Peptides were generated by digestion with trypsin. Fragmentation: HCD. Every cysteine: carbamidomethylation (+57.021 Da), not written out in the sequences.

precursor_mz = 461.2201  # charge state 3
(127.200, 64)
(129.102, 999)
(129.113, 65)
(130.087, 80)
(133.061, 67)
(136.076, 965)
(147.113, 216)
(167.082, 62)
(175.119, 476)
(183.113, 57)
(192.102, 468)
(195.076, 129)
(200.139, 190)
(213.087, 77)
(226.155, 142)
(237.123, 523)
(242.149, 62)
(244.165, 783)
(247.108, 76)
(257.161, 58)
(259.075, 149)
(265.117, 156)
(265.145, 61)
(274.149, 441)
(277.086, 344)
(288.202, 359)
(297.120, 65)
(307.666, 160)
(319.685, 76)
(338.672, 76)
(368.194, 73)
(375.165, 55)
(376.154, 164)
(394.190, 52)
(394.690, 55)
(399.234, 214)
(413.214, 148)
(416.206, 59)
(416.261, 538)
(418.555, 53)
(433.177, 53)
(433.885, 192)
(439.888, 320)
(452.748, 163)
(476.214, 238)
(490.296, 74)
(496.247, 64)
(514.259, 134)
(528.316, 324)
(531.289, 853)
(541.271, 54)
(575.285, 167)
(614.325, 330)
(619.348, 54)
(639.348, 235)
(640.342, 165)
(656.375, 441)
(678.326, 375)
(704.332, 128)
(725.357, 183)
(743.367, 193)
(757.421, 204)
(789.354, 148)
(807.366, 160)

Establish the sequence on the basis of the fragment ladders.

Precursor record: m/z 461.2201 | charge 3+ | neutral mass 1380.638 Da.

y ladder, starting at 19.018 for water plus a proton, read from the C-terminus:
y1 175.119: +156.101 = R
y2 288.202: +113.083 = L/I
y3 416.261: +128.059 = Q
y4 531.289: +115.028 = D
y5 678.326: +147.037 = M(+15.99)
y6 807.366: +129.040 = E
From the last y ion to the intact peptide (MH+): 574.28 = a gap, left open

b ions: N-terminus first, starting mass one proton (1.007):
b2 200.139: +199.132 = maybe A + K; order not shown
b4 476.214: +276.075 = maybe E + M(+15.99); order not shown
b5 575.285: +99.071 = V
b6 704.332: +129.047 = E

From these steps alone: <199.132><276.075>VEM[Oxidation]DQLR. Each L may be isoleucine.

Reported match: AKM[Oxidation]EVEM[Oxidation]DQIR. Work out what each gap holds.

Gap 199.132 -> AK (199.132)
Gap 276.075 -> M[Oxidation]E (276.078)
Its calculated mass is 1380.638 Da, and the precursor gives 1380.638.

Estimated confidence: secure, 99%
Identified fragments:
175.119,y1
288.202,y2
416.261,y3
531.289,y4
678.326,y5
807.366,y6
200.139,b2
476.214,b4
575.285,b5
704.332,b6
399.234,y3-NH3
514.259,y4-NH3
614.325,y5-CH4SO
743.367,y6-CH4SO
789.354,y6-H2O
183.113,b2-NH3
439.888,prec-CH4SO³⁺
376.154,int(M[Oxidation]EV)
129.113,immonium R